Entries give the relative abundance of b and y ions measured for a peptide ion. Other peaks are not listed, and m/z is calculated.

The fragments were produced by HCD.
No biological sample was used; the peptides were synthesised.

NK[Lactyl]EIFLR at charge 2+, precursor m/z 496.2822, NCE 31
175.119(30) = y1
274.681(1) = y4++
279.150(1) = b4++
288.203(16) = y2
315.166(48) = b2
435.271(36) = y3
439.261(12) = y6++
444.209(17) = b3
548.355(56) = y4
557.293(2) = b4
677.398(100) = y5
704.361(1) = b5
877.514(9) = y6

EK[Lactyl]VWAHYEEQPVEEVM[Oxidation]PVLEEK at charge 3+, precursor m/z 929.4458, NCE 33
147.113(13) = y1
276.155(18) = y2
330.166(36) = b2
405.198(16) = y3
429.234(10) = b3
518.282(33) = y4
622.783(5) = b9++
686.351(8) = b5
686.812(4) = b10++
707.860(11) = y12++
714.403(100) = y6
735.338(6) = b11++
823.410(21) = b6
861.439(28) = y7
960.507(10) = y8
986.473(16) = b7
1089.550(10) = y9
1115.516(21) = b8
1218.592(98) = y10
1244.558(29) = b9
1317.661(8) = y11
1372.617(59) = b10
1414.713(19) = y12

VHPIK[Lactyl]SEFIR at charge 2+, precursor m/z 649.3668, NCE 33
175.119(6) = y1
237.135(42) = b2
288.203(1) = y2
334.187(1) = b3
426.235(1) = y6++
435.271(2) = y3
482.777(1) = y7++
531.303(14) = y8++
564.314(1) = y4
599.833(5) = y9++
651.346(5) = y5
851.462(11) = y6
964.546(5) = y7
1061.599(100) = y8

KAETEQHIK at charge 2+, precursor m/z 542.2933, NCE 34
147.113(66) = y1
200.139(8) = b2
260.197(58) = y2
329.182(24) = b3
397.256(100) = y3
430.230(26) = b4
525.314(26) = y4
824.390(29) = b7
937.474(13) = b8

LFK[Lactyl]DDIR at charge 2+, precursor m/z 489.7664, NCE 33
175.119(100) = y1
261.160(7) = b2
288.203(90) = y2
359.690(6) = y5++
403.230(14) = y3
433.224(14) = y6++
461.276(4) = b3
518.257(29) = y4
718.373(94) = y5
865.441(53) = y6

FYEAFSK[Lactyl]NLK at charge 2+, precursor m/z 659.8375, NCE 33
147.113(100) = y1
260.197(49) = y2
311.139(56) = b2
374.240(45) = y3
440.182(14) = b3
574.356(25) = y4
661.388(56) = y5
808.456(38) = y6
879.493(53) = y7
1008.536(74) = y8
1171.599(17) = y9

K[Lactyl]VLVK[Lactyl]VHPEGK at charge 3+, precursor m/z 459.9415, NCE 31
147.113(49) = y1
204.134(43) = y2
215.618(2) = y4++
300.192(67) = b2
333.177(3) = y3
333.682(1) = y6++
356.734(4) = b5++
413.276(45) = b3
430.230(81) = y4
433.740(44) = y7++
474.797(9) = b7++
483.274(53) = y8++
512.344(16) = b4
539.816(100) = y9++
567.289(33) = y5
587.845(1) = b9++
589.351(21) = y10++
616.356(1) = b10++
666.357(35) = y6
712.460(3) = b5
811.529(2) = b6
866.473(70) = y7
948.588(1) = b7
965.541(30) = y8
1078.625(1) = y9

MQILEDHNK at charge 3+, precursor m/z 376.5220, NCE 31
131.081(4) = y2++
147.113(79) = y1
199.611(17) = y3++
257.124(28) = y4++
260.106(55) = b2
261.156(41) = y2
321.646(7) = y5++
373.190(29) = b3
378.188(45) = y6++
398.215(50) = y3
434.730(45) = y7++
486.274(4) = b4
498.759(6) = y8++
513.242(53) = y4
615.317(1) = b5
642.284(100) = y5
755.368(99) = y6
868.452(3) = y7

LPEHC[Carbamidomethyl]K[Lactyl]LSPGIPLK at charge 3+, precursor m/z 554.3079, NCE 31
147.113(57) = y1
211.144(28) = b2
260.197(12) = y2
312.708(56) = y6++
340.187(3) = b3
356.224(15) = y7++
357.250(100) = y3
470.334(2) = y4
477.246(8) = b4
527.355(23) = y5
592.839(8) = y10++
596.295(8) = b10++
624.408(79) = y6
711.440(36) = y7
824.524(8) = y8
1024.640(3) = y9

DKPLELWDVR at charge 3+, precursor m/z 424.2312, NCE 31
175.119(26) = y1
195.111(3) = y3++
227.637(1) = b4++
244.129(4) = b2
274.187(100) = y2
288.150(6) = y4++
292.158(3) = b5++
344.692(1) = y5++
348.700(1) = b6++
389.214(58) = y3
409.214(2) = y6++
575.294(56) = y4
583.309(30) = b5
688.378(17) = y5
696.393(16) = b6
817.420(2) = y6

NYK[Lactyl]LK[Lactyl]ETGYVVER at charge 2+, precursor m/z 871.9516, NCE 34
175.119(49) = y1
278.114(7) = b2
304.162(15) = y2
403.230(16) = y3
478.230(100) = b3
502.298(10) = y4
591.314(7) = b4
665.362(7) = y5
722.383(35) = y6
823.431(45) = y7
952.473(71) = y8
1152.589(86) = y9
1265.674(100) = y10
1465.790(16) = y11

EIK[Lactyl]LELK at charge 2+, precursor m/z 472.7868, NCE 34
147.113(19) = y1
243.134(59) = b2
260.197(3) = y2
389.239(43) = y3
443.250(34) = b3
556.334(11) = b4
685.377(4) = b5
702.440(100) = y5

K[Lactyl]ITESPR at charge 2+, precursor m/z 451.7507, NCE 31
175.119(20) = y1
272.172(3) = y2
314.207(11) = b2
316.169(3) = b5++
359.204(11) = y3
415.255(4) = b3
488.246(9) = y4
589.294(100) = y5
631.330(5) = b5
702.378(16) = y6
728.383(1) = b6

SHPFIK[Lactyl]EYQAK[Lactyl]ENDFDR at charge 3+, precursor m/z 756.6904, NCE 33
175.119(51) = y1
225.098(50) = b2
290.146(10) = y2
322.151(4) = b3
391.713(13) = b6++
437.214(31) = y3
456.235(8) = b7++
469.219(17) = b4
498.225(11) = y7++
537.766(4) = b8++
552.241(13) = y4
582.303(32) = b5
637.314(2) = b10++
666.284(51) = y5
679.305(2) = y10++
782.420(34) = b6
795.327(88) = y6
911.462(71) = b7
995.443(72) = y7
1066.480(100) = y8
1074.526(23) = b8
1194.539(19) = y9
1202.584(11) = b9
1273.621(18) = b10
1357.602(12) = y10
1473.737(2) = b11
1486.645(4) = y11